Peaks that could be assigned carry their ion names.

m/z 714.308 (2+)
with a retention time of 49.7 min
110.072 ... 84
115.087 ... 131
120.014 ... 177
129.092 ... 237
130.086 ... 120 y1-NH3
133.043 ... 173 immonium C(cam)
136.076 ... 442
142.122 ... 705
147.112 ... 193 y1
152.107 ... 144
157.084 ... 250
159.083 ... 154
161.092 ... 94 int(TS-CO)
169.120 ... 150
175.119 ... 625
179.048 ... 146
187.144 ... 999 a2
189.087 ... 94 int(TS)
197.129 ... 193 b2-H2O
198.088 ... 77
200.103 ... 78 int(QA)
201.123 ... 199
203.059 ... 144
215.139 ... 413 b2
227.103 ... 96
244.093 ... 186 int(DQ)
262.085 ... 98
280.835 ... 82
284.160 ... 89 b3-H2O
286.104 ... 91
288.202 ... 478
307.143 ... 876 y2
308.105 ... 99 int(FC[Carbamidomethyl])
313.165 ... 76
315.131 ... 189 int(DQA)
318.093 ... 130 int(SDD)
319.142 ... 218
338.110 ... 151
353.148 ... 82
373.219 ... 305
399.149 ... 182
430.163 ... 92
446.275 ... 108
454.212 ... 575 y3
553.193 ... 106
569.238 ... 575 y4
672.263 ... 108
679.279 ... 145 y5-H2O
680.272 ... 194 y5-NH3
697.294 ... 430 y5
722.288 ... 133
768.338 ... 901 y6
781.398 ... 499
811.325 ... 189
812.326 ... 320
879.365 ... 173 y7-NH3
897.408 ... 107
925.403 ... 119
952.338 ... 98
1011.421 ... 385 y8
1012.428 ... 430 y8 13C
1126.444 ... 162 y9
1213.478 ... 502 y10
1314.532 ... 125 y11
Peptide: ITSDDQAQDFC[Carbamidomethyl]K - 99%
Modifications: carbamidomethylation on C11; Elemental formula: C58H90N16O24S; Backbone bonds with an ion: 10 of 11; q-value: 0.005; Measured neutral mass: 1426.601 Da; Residues the ladder does not order: D5-Q6

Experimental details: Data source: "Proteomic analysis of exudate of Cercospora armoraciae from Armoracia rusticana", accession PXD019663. This one is from Cercospora armoraciae. This study characterises the proteins in droplet exudate produced by the horseradish leaf spot pathogen Cercospora armoraciae grown on potato dextrose agar, to explore the exudate's possible role in virulence. A single pooled exudate sample was analysed by shotgun proteomics, with no comparison groups. Recorded for this sample: material: hyphal exudate droplets; medium: potato dextrose agar; time: 20 days growth. The proteins had been digested by trypsin. Instrument of acquisition: Orbitrap Fusion Lumos.